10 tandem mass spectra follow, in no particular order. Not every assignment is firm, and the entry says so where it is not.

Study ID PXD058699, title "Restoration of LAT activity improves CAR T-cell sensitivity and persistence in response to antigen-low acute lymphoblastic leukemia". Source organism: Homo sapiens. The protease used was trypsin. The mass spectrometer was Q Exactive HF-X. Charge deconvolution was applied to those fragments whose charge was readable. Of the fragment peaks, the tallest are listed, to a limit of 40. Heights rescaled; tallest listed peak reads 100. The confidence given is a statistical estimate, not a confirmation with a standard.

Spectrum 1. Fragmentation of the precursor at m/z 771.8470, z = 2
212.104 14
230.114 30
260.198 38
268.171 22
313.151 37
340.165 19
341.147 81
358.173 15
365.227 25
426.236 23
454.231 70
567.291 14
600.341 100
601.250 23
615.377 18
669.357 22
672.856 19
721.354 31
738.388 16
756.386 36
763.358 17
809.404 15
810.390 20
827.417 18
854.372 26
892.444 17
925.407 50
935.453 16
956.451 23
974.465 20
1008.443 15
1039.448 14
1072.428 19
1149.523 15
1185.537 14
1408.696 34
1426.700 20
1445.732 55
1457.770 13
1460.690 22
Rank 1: QTGALM[Oxidation]ASS[Phospho]PQDIK (95%)
Protein: DNA nucleotidylexotransferase (DNTT, P04053)
Species: Homo sapiens
Matched peaks:
212.104 14 b2-H2O
230.114 30 b2
260.198 38 y2
268.171 22 ?
313.151 37 ?
340.165 19 b4-H2O
341.147 81 b4-NH3
358.173 15 b4
365.227 25 ?
426.236 23 ?
454.231 70 b5-NH3
567.291 14 ?
600.341 100 y5
601.250 23 ?
615.377 18 ?
669.357 22 y6-H3PO4
672.856 19 ?
721.354 31 ?
738.388 16 ?
756.386 36 y7-H3PO4
763.358 17 ?
809.404 15 ?
810.390 20 ?
827.417 18 y8-H3PO4
854.372 26 y7
892.444 17 ?
925.407 50 y8
935.453 16 ?
956.451 23 ?
974.465 20 y9-H3PO4
1008.443 15 y9-CH4SO
1039.448 14 ?
1072.428 19 y9
1149.523 15 ?
1185.537 14 y10
1408.696 34 ?
1426.700 20 ?
1445.732 55 ?
1457.770 13 ?
1460.690 22 ?

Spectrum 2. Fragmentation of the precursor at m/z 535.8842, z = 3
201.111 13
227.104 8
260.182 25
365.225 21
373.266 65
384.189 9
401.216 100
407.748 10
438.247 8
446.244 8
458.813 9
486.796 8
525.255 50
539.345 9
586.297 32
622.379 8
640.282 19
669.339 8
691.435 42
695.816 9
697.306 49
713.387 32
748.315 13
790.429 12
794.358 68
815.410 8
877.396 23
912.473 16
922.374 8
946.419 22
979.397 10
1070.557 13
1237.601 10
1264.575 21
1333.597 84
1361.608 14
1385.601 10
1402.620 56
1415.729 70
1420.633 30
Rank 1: S[Phospho]SSFREMDGQPER (45%) / SS[Phospho]SFREMDGQPER (25%) / SSS[Phospho]FREMDGQPER (20%)
The site of the modification is ambiguous.
Protein: Tyrosine-protein kinase ABL1 (ABL1, P00519)
Species: Homo sapiens
Matched peaks for the first candidate:
201.111 13 y3²⁺
227.104 8 ?
260.182 25 ?
365.225 21 ?
373.266 65 ?
384.189 9 y3-NH3
401.216 100 y3
407.748 10 ?
438.247 8 ?
446.244 8 ?
458.813 9 ?
486.796 8 ?
525.255 50 ?
539.345 9 ?
586.297 32 y5
622.379 8 ?
640.282 19 ?
669.339 8 ?
691.435 42 ?
695.816 9 ?
697.306 49 ?
713.387 32 ?
748.315 13 ?
790.429 12 ?
794.358 68 ?
815.410 8 ?
877.396 23 ?
912.473 16 ?
922.374 8 b8-H3PO4
946.419 22 ?
979.397 10 b9-H3PO4
1070.557 13 ?
1237.601 10 ?
1264.575 21 y10
1333.597 84 y11-H2O
1361.608 14 ?
1385.601 10 ?
1402.620 56 ?
1415.729 70 ?
1420.633 30 y12-H2O

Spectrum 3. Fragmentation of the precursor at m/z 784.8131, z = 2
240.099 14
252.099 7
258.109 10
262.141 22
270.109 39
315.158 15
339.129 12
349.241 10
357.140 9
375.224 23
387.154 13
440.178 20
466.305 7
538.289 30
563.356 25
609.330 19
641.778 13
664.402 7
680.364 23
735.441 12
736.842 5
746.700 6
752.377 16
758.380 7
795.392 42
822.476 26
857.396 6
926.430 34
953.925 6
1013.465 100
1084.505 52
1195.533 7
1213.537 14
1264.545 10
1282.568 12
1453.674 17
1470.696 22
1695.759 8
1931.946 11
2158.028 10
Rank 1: TSS[Phospho]EASMDAAYLDK (75%) / TS[Phospho]SEASMDAAYLDK (15%) / T[Phospho]SSEASMDAAYLDK (5%)
The site of the modification is ambiguous.
Protein: ORC ubiquitin ligase 1 (OBI1, Q5W0B1)
Species: Homo sapiens
Matched peaks for the first candidate:
240.099 14 ?
252.099 7 ?
258.109 10 b3-H3PO4
262.141 22 y2
270.109 39 ?
315.158 15 ?
339.129 12 ?
349.241 10 ?
357.140 9 ?
375.224 23 y3
387.154 13 b4-H3PO4
440.178 20 ?
466.305 7 ?
538.289 30 y4
563.356 25 ?
609.330 19 y5
641.778 13 ?
664.402 7 ?
680.364 23 y6
735.441 12 ?
736.842 5 ?
746.700 6 ?
752.377 16 ?
758.380 7 ?
795.392 42 y7
822.476 26 ?
857.396 6 ?
926.430 34 y8
953.925 6 ?
1013.465 100 y9
1084.505 52 y10
1195.533 7 y11-H2O
1213.537 14 y11
1264.545 10 ?
1282.568 12 y12-H3PO4
1453.674 17 ?
1470.696 22 ?
1695.759 8 ?
1931.946 11 ?
2158.028 10 ?

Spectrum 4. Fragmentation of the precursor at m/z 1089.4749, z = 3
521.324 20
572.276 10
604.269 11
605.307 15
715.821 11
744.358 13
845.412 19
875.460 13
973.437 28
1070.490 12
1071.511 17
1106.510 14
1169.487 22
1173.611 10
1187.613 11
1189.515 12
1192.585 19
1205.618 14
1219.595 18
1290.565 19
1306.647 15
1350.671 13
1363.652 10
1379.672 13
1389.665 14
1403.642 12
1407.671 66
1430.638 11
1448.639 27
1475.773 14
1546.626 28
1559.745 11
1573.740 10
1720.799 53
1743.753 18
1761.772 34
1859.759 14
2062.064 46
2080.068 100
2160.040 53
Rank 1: RNSVDTATSSSLSTPSEPLS[Phospho]PTSS[Phospho]LGEERN (35%) / RNSVDTATSSSLSTPSEPLS[Phospho]PTS[Phospho]SLGEERN (35%) / RNSVDTATSSSLSTPSEPLS[Phospho]PT[Phospho]SSLGEERN (15%)
The site of the modification is ambiguous.
Protein: Glycogen [starch] synthase, muscle (GYS1, P13807)
Species: Homo sapiens
Matched peaks for the first candidate:
521.324 20 ?
572.276 10 b5
604.269 11 y5
605.307 15 ?
715.821 11 ?
744.358 13 b7
845.412 19 b8
875.460 13 ?
973.437 28 ?
1070.490 12 ?
1071.511 17 y10-H3PO4
1106.510 14 b11
1169.487 22 y10
1173.611 10 ?
1187.613 11 ?
1189.515 12 ?
1192.585 19 ?
1205.618 14 ?
1219.595 18 b12
1290.565 19 ?
1306.647 15 ?
1350.671 13 ?
1363.652 10 ?
1379.672 13 a14
1389.665 14 b14-H2O
1403.642 12 ?
1407.671 66 b14
1430.638 11 ?
1448.639 27 y13-H3PO4
1475.773 14 ?
1546.626 28 y13
1559.745 11 ?
1573.740 10 b16-H2O
1720.799 53 b17
1743.753 18 ?
1761.772 34 y16-H3PO4
1859.759 14 y16
2062.064 46 ?
2080.068 100 ?
2160.040 53 ?

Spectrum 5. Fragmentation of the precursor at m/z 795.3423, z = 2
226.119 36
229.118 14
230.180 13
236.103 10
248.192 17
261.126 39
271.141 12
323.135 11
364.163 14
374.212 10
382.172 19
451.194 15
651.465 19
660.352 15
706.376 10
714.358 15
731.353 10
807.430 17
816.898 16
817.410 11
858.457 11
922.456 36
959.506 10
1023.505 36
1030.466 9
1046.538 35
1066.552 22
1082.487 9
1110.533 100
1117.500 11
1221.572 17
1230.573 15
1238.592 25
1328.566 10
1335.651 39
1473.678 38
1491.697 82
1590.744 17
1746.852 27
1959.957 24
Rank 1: SS[Phospho]PQSTDTAM[Oxidation]DLLK (60%) / S[Phospho]SPQSTDTAM[Oxidation]DLLK (40%)
The site of the modification is ambiguous.
Protein: HMG domain-containing protein 4 (HMGXB4, Q9UGU5)
Species: Homo sapiens
Matched peaks for the first candidate:
226.119 36 ?
229.118 14 ?
230.180 13 ?
236.103 10 ?
248.192 17 ?
261.126 39 ?
271.141 12 ?
323.135 11 ?
364.163 14 ?
374.212 10 ?
382.172 19 b4-H3PO4
451.194 15 ?
651.465 19 ?
660.352 15 ?
706.376 10 y6
714.358 15 ?
731.353 10 ?
807.430 17 y7
816.898 16 ?
817.410 11 ?
858.457 11 y8-CH4SO
922.456 36 y8
959.506 10 y9-CH4SO
1023.505 36 y9
1030.466 9 ?
1046.538 35 y10-CH4SO
1066.552 22 ?
1082.487 9 ?
1110.533 100 y10
1117.500 11 ?
1221.572 17 y11-NH3
1230.573 15 ?
1238.592 25 y11
1328.566 10 ?
1335.651 39 y12
1473.678 38 ?
1491.697 82 ?
1590.744 17 ?
1746.852 27 ?
1959.957 24 ?

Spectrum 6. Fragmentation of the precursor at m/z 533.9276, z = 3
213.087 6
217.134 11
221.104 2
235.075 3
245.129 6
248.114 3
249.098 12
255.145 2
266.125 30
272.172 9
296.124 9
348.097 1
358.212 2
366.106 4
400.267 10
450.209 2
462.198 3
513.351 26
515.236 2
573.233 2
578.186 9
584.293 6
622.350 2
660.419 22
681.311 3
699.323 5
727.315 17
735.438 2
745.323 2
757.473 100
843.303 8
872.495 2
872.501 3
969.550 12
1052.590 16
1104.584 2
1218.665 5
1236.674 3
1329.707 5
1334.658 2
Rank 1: HQPST[Phospho]PDPFLKPR (98%)
Protein: Histone-lysine N-methyltransferase 2D (KMT2D, O14686)
Species: Homo sapiens
Matched peaks:
213.087 6 internal PD
217.134 11 internal PF-CO
221.104 2 ?
235.075 3 ?
245.129 6 internal PF
248.114 3 b2-H2O
249.098 12 b2-NH3
255.145 2 y2-NH3
266.125 30 b2
272.172 9 y2
296.124 9 ?
348.097 1 internal PST[Phospho]-H2O
358.212 2 internal PFL
366.106 4 internal PST[Phospho]
400.267 10 y3
450.209 2 b4
462.198 3 ?
513.351 26 y4
515.236 2 ?
573.233 2 ?
578.186 9 internal PST[Phospho]PD
584.293 6 ?
622.350 2 ?
660.419 22 y5
681.311 3 ?
699.323 5 ?
727.315 17 ?
735.438 2 ?
745.323 2 b7-H3PO4
757.473 100 y6
843.303 8 b7
872.495 2 ?
872.501 3 y7
969.550 12 y8
1052.590 16 y9-H3PO4
1104.584 2 ?
1218.665 5 ?
1236.674 3 y11-H3PO4
1329.707 5 ?
1334.658 2 y11

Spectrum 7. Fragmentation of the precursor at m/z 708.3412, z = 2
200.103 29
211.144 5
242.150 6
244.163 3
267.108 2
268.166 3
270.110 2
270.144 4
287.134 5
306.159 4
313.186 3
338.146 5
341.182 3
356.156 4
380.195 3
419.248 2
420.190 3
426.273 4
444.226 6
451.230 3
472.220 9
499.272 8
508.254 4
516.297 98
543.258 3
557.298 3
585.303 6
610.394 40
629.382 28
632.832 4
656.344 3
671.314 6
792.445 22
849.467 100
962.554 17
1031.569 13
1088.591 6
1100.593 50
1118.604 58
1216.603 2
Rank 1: AQSS[Phospho]LGYIPLMR (98%)
Protein: Serine/threonine-protein kinase D2 (PRKD2, Q9BZL6)
Species: Homo sapiens
Matched peaks:
200.103 29 b2
211.144 5 internal IP
242.150 6 ?
244.163 3 ?
267.108 2 ?
268.166 3 ?
270.110 2 b3-NH3
270.144 4 ?
287.134 5 b3
306.159 4 y2
313.186 3 ?
338.146 5 ?
341.182 3 ?
356.156 4 b4-H3PO4
380.195 3 ?
419.248 2 y3
420.190 3 ?
426.273 4 ?
444.226 6 ?
451.230 3 ?
472.220 9 ?
499.272 8 y4-NH3
508.254 4 ?
516.297 98 y4
543.258 3 ?
557.298 3 ?
585.303 6 ?
610.394 40 ?
629.382 28 y5
632.832 4 ?
656.344 3 ?
671.314 6 ?
792.445 22 y6
849.467 100 y7
962.554 17 y8
1031.569 13 y9-H3PO4
1088.591 6 ?
1100.593 50 ?
1118.604 58 y10-H3PO4
1216.603 2 ?

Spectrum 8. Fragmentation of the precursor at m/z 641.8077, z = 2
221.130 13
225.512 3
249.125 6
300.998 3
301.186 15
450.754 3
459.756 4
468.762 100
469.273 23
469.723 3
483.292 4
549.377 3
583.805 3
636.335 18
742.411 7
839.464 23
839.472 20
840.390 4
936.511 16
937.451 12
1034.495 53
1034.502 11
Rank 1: FTPPSTALS[Phospho]PGK (80%)
Matched peaks:
221.130 13 a2
225.512 3 ?
249.125 6 b2
300.998 3 ?
301.186 15 y3
450.754 3 ?
459.756 4 ?
468.762 100 y10-H3PO4²⁺
469.273 23 ?
469.723 3 ?
483.292 4 y5-H3PO4
549.377 3 ?
583.805 3 ?
636.335 18 ?
742.411 7 y8-H3PO4
839.464 23 y9-H3PO4
839.472 20 ?
840.390 4 y8
936.511 16 y10-H3PO4
937.451 12 y9
1034.495 53 y10
1034.502 11 ?

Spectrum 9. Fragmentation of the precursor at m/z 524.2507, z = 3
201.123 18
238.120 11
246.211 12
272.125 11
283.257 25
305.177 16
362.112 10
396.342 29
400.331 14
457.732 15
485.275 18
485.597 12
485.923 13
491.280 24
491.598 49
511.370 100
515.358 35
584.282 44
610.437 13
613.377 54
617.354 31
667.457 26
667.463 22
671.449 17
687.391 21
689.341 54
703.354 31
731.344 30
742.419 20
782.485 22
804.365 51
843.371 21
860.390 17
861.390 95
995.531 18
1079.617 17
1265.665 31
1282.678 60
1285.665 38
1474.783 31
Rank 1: TDRPNFELS[Phospho]QRK (90%)
Protein: Outer kinetochore KNL1 complex subunit KNL1 (KNL1, Q8NG31)
Species: Homo sapiens
Matched peaks:
201.123 18 ?
238.120 11 ?
246.211 12 ?
272.125 11 ?
283.257 25 ?
305.177 16 ?
362.112 10 ?
396.342 29 ?
400.331 14 ?
457.732 15 ?
485.275 18 ?
485.597 12 ?
485.923 13 ?
491.280 24 ?
491.598 49 precursor-H3PO4³⁺
511.370 100 ?
515.358 35 ?
584.282 44 b5
610.437 13 ?
613.377 54 y5-H3PO4
617.354 31 ?
667.457 26 ?
667.463 22 ?
671.449 17 ?
687.391 21 ?
689.341 54 ?
703.354 31 a6
731.344 30 b6
742.419 20 y6-H3PO4
782.485 22 ?
804.365 51 ?
843.371 21 b7-NH3
860.390 17 b7
861.390 95 ?
995.531 18 ?
1079.617 17 ?
1265.665 31 ?
1282.678 60 ?
1285.665 38 ?
1474.783 31 ?

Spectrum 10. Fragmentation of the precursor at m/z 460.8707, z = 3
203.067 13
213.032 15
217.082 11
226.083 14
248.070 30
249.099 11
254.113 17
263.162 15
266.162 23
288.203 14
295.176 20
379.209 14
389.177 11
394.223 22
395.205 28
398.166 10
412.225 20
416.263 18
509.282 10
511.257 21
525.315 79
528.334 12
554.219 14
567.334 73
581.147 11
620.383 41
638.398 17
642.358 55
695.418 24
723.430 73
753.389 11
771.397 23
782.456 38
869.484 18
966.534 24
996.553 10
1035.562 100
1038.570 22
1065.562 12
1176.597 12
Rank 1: SC[Carbamidomethyl]S[Phospho]PSSGIIQHK (95%)
Protein: Zinc finger protein 655 (ZNF655, Q8N720)
Species: Homo sapiens
Matched peaks:
203.067 13 ?
213.032 15 ?
217.082 11 ?
226.083 14 ?
248.070 30 b2
249.099 11 ?
254.113 17 ?
263.162 15 y4²⁺
266.162 23 y2-H2O
288.203 14 ?
295.176 20 ?
379.209 14 internal IQH
389.177 11 ?
394.223 22 y3-H2O
395.205 28 y3-NH3
398.166 10 ?
412.225 20 y3
416.263 18 ?
509.282 10 ?
511.257 21 ?
525.315 79 y4
528.334 12 ?
554.219 14 ?
567.334 73 ?
581.147 11 b5-H2O
620.383 41 ?
638.398 17 y5
642.358 55 ?
695.418 24 y6
723.430 73 ?
753.389 11 ?
771.397 23 ?
782.456 38 y7
869.484 18 y8
966.534 24 y9
996.553 10 ?
1035.562 100 y10-H3PO4
1038.570 22 ?
1065.562 12 ?
1176.597 12 ?